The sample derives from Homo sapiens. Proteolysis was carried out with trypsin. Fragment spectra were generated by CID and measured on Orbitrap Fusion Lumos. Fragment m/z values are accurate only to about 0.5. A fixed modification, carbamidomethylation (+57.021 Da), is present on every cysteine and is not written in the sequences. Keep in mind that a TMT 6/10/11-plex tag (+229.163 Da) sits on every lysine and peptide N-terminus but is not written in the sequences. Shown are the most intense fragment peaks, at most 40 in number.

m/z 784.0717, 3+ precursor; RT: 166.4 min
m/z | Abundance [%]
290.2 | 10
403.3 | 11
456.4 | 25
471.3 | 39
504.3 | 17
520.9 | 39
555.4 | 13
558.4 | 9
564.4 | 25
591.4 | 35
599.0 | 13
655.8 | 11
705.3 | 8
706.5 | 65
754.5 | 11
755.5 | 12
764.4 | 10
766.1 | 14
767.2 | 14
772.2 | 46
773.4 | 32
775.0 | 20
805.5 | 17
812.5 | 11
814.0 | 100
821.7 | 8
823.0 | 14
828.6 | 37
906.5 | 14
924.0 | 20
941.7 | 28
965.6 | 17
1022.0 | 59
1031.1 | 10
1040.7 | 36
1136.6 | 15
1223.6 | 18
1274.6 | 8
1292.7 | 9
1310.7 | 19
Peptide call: ILPGSMIVSSDDTVDSTIDR - 0.99
Modified residues: only the fixed ones | Molecular formula: C96[13C]4H169N24[15N]O37S | Precursor error: -0.2 ppm | Matched intensity: 74% | Bonds covered: 13 of 19 | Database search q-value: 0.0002 | From protein: Lariat debranching enzyme (DBR1, Q9UK59) | Position in protein: 470-489 | Taxon: Homo sapiens | Residues whose order the peaks leave open: I1-L2, P3-M6, D19-R20
Identified fragments:
y2+ 290.2
y3+ 403.3
b2+ 456.4
y4+ 504.3
b8++ 520.9
b9++ 564.4
y5+ 591.4
b10-H2O++ 599.0
y12++ 655.8
y13++ 705.3
y6+ 706.5
b13-H2O++ 764.4
y7+ 805.5
b14-H2O++ 814.0
b14++ 823.0
b6+ 828.6
y8+ 906.5
b16++ 924.0
b7+ 941.7
b17-H2O++ 965.6
b18-H2O++ 1022.0
b18++ 1031.1
b8+ 1040.7
y10+ 1136.6
y11+ 1223.6
y12-H2O+ 1292.7
y12+ 1310.7